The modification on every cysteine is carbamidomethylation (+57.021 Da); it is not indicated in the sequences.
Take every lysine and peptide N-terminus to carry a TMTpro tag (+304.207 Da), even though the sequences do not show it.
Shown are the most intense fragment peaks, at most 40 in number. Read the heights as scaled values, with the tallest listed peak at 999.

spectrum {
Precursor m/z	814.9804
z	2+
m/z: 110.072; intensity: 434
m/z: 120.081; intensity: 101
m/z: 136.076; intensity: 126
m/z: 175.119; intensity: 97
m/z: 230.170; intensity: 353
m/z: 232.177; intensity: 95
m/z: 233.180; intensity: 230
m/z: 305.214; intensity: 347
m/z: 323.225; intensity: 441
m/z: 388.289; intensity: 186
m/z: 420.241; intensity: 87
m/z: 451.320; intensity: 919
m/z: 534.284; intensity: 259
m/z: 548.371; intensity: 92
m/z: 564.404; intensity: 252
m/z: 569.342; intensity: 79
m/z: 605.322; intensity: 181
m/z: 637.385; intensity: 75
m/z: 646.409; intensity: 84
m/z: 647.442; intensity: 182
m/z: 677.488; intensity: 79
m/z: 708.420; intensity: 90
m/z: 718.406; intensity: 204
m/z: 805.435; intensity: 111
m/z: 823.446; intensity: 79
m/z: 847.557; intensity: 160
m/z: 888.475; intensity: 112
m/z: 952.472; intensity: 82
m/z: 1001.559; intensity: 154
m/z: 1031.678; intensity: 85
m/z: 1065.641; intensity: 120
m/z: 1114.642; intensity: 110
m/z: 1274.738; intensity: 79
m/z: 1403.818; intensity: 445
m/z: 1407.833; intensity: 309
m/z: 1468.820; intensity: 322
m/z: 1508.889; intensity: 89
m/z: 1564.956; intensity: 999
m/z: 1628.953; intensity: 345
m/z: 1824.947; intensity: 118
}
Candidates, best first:
* NDALSM(ox)IIK (confident)
Mods: oxidation on M6 | Formula: C59[13C]14H127N13[15N]4O21S | Precursor error: -0.1 ppm | Share of listed intensity explained: 39% | Protein: ubiquitinyl hydrolase 1 (LOC103062312, A0A9F2R306) | Protein's organism: Python bivittatus | Observed mass: 1627.946 Da
Fragment matches:
451.320 → y1 +K
564.404 → y2 +I
677.488 → y3 +I
534.284 → b2 +ND
605.322 → b3 +A
718.406 → b4 +L
805.435 → b5 +S
952.472 → b6 +M(ox)
847.557 → y5-CH4SO
1031.678 → y7-CH4SO
888.475 → b6-CH4SO
1001.559 → b7-CH4SO
1114.642 → b8-CH4SO
1628.953 → parent
305.214 → intact tag

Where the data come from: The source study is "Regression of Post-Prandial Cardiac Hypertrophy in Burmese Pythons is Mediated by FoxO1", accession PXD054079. This sample is of Python bivittatus origin. Sample conditions: material: heart ventricle tissue; mixed: pooled feeding timepoints (TMT multiplex). The protease used was trypsin. Mass spectrometer: Q Exactive HF-X. These are deconvoluted peaks, so an ion of higher charge, the precursor included, can appear at its 1+ m/z.